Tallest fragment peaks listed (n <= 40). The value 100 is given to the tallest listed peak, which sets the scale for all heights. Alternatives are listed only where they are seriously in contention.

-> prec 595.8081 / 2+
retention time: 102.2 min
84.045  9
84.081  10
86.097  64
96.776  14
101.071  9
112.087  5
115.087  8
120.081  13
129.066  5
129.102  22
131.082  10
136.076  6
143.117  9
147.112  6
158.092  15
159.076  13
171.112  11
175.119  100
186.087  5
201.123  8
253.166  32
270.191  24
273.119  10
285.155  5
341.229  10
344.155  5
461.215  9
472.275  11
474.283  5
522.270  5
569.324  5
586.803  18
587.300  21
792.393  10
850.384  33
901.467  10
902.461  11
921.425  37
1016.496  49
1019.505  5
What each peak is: [(175.119, "y1"), (86.097, "L/I immonium"), (1016.496, "b9"), (921.425, "y8"), (850.384, "y7"), (253.166, "b2-NH3"), (270.191, "b2"), (587.300, "precursor-NH3(2+)"), (586.803, "precursor-H2O(2+)"), (158.092, "y1-NH3"), (120.081, "F immonium"), (901.467, "b8"), (273.119, "y2-NH3"), (341.229, "b3"), (461.215, "y8(2+)"), (569.324, "b5"), (344.155, "y3-NH3"), (112.087, "R-NH3 immonium"), (186.087, "int(NA)")]
Proposed peptide: LRAPMFNADR, probability 0.99
Molecular formula: C51H83N17O14S; Calculated mass: 1189.6026 Da; Share of listed intensity explained: 71%; Backbone bonds with an ion: 5 of 9; Order not shown by the fragments: L1-R2, P4-M5, F6-A8

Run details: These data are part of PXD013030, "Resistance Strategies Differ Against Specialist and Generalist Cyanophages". Sample details: organism: Synechococcus; treatment: cyanophage infection. Proteins were subjected to digestion with trypsin. Instrument = Q Exactive; fragmentation = HCD.